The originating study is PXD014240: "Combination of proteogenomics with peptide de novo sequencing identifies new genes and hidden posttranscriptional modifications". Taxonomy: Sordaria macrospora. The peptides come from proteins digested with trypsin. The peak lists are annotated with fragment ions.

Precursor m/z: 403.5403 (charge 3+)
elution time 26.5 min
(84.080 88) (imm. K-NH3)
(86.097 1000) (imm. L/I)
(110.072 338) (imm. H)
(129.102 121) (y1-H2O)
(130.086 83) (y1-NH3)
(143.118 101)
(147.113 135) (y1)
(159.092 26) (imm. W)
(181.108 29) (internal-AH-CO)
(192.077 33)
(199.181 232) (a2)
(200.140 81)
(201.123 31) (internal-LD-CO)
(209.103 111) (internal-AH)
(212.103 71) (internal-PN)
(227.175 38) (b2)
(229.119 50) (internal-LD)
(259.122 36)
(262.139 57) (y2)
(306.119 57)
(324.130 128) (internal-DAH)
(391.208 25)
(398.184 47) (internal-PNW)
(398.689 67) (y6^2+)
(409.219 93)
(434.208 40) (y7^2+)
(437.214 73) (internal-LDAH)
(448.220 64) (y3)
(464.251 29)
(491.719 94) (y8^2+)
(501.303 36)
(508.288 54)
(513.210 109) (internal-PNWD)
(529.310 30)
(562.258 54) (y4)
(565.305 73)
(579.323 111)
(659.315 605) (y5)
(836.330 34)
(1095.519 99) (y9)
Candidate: LLDAHPNWDK 0.99
PTMs: none
Calculated mass: 1207.5986 Da
Precursor error: +0.4 ppm
Matched intensity: 83%
Bond coverage: 9 of 9
Organism: Sordaria macrospora
Observed mass: 1207.599 Da